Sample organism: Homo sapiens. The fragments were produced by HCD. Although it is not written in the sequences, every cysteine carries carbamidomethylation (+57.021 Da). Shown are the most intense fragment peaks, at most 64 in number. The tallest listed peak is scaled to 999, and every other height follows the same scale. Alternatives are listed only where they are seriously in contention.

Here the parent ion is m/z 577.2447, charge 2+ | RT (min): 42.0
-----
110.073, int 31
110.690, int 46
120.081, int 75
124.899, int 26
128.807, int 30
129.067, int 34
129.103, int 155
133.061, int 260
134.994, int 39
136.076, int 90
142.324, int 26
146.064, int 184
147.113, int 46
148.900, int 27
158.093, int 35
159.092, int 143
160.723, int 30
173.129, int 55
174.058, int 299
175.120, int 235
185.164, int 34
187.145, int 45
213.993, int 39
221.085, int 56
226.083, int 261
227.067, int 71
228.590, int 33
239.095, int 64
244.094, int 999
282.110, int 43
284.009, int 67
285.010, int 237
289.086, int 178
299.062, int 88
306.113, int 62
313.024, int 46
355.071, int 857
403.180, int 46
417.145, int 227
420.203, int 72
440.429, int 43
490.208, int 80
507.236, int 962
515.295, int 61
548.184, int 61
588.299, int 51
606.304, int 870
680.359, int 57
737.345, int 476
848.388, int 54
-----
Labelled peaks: 175.120 = y1, 420.203 = y3, 507.236 = y4, 606.304 = y5, 737.345 = y6, 174.058 = b1, 289.086 = b2, 417.145 = b3, 548.184 = b4, 158.093 = y1-NH3, 403.180 = y3-NH3, 490.208 = y4-NH3, 588.299 = y5-H2O, 146.064 = a1, 244.094 = internal DQ
Peptide: (+42.01)-MDQMVSNMR
How sure: high
Mods: acetylation on the N-terminus; Chemical formula: C44H76N14O16S3; Calculated mass: 1152.4726 Da; Precursor mass error: +2.0 ppm; Explained intensity: 59%; Protein match: Myeloid leukemia factor 1 (MLF1, P58340); Location: 75-83; Taxon: Homo sapiens; Precursor neutral mass: 1152.475 Da; Order not shown by the fragments: N7-M8